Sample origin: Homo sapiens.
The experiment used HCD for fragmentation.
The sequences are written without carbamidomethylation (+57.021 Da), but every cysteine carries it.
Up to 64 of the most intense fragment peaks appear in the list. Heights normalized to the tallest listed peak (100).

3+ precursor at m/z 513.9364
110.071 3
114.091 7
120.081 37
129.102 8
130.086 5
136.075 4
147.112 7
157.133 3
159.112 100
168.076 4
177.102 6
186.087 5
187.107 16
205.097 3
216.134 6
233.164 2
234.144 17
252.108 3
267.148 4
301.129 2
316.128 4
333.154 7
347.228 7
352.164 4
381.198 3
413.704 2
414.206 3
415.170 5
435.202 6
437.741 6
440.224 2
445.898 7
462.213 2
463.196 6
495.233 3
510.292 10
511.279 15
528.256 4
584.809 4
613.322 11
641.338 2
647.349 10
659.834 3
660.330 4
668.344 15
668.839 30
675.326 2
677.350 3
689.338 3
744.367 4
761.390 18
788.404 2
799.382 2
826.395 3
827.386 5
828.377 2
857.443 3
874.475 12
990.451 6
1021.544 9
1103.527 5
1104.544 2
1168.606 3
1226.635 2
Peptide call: SVQGFFLNHYLSK, very strong, 99%
Elemental formula: C73H106N18O19; Protein: Prostaglandin reductase 3 (PTGR3, Q8N4Q0); Position in protein: 299-311; Species: Homo sapiens; Residues whose order the peaks leave open: S1-V2
Peak assignments: {"159.112": "a2", "120.081": "immonium F", "668.839": "y11-NH3^2", "761.390": "y6", "234.144": "y2", "187.107": "b2", "668.344": "y11-H2O^2", "511.279": "y8^2", "874.475": "y7", "613.322": "y10^2", "510.292": "y4", "647.349": "y5", "1021.544": "y8", "129.102": "y1-H2O", "347.228": "y3", "147.112": "y1", "333.154": "QGF internal", "437.741": "y7^2", "177.102": "GF-CO internal", "216.134": "y2-H2O", "130.086": "y1-NH3", "415.170": "NHY internal", "186.087": "QG internal", "528.256": "LNHY internal", "352.164": "GFF internal", "584.809": "y9^2", "744.367": "y6-NH3", "136.075": "immonium Y", "110.071": "immonium H", "1168.606": "y9", "205.097": "GF internal", "252.108": "NH internal", "677.350": "y11^2", "381.198": "y6^2", "857.443": "y7-NH3", "301.129": "HY internal"}